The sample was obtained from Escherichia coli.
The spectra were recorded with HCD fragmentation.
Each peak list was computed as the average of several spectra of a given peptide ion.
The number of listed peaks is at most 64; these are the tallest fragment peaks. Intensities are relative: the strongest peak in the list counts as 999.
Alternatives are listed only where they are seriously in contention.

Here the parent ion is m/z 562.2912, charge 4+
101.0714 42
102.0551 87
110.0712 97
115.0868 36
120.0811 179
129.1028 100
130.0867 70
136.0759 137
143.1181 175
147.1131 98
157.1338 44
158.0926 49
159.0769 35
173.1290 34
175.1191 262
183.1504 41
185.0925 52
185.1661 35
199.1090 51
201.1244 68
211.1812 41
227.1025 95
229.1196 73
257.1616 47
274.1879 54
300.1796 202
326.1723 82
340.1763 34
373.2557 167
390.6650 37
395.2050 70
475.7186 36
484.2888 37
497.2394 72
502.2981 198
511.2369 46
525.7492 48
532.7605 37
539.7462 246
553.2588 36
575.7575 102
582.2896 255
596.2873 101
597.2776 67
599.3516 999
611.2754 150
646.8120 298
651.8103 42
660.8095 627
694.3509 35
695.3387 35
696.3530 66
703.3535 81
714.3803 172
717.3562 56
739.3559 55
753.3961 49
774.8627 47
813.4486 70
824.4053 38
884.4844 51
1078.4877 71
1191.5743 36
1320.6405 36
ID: VAASQGVELGAGIEIVDPEVVR plus a potassium ion in place of a proton (+37.956 Da), site not determined (confidence 90%)
Source protein: Phosphate acetyltransferase (pta, P0A9M8)
Protein positions: 444-465
Peaks accounted for:
  101.0714 Q immonium
  102.0551 E immonium
  143.1181 a2
  158.0926 y1-NH3
  159.0769 internal AS
  175.1191 y1
  199.1090 internal PE-CO
  201.1244 internal EV-CO
  227.1025 internal PE
  229.1196 internal EV
  257.1616 y2-NH3
  274.1879 y2
  300.1796 y5++
  326.1723 internal PEV
  373.2557 y3
  484.2888 y4-H2O
  497.2394 b6-NH3
  502.2981 y4
  599.3516 y5
  714.3803 y6
  813.4486 y7
  1078.4877 b12
  1191.5743 b13